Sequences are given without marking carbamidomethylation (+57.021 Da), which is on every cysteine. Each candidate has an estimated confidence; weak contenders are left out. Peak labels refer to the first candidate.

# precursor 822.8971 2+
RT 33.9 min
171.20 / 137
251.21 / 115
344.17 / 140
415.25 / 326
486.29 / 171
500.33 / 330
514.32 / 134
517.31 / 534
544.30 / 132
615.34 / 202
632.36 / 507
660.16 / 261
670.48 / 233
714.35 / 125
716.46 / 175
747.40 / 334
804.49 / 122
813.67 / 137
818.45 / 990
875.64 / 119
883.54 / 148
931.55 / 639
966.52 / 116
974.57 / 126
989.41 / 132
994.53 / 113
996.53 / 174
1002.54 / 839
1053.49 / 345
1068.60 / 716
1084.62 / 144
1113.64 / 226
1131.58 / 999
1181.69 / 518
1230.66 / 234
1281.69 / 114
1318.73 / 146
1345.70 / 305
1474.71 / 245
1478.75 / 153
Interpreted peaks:
517.31 y4
632.36 y5
747.40 y6
818.45 y7
931.55 y8
1002.54 y9
1131.58 y10
1230.66 y11
1345.70 y12
1474.71 y13
171.20 b2
415.25 b4
514.32 b5
714.35 b7
500.33 y4-NH3
1113.64 y10-H2O
996.53 b10-NH3
486.29 a5
615.34 a6 or y5-NH3
Peptide candidates:
- AVEDVEAIADN[Deamidated]GWVR	0.99
Elemental formula: C71H109N19O26 | Theoretical neutral mass: 1643.7791 Da | Mass error: +0.3 ppm | Cleavages seen: 10 of 14 | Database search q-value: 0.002 | Neutral mass: 1643.780 Da

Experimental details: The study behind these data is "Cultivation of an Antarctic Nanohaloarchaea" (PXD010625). Sample details: run type: fraction series; organism: Candidatus Nanohaloarchaeum antarcticus with Halorubrum lacusprofundi (enrichment co-culture); material: cells (whole cell protein extract); extract: SDS-PAGE gel slice, in-gel trypsin digest; fraction: gel slice below 52 kDa. Digested with trypsin. Acquisition was done on Orbitrap Fusion Lumos. Expect fragment mass errors of up to 0.5 m/z.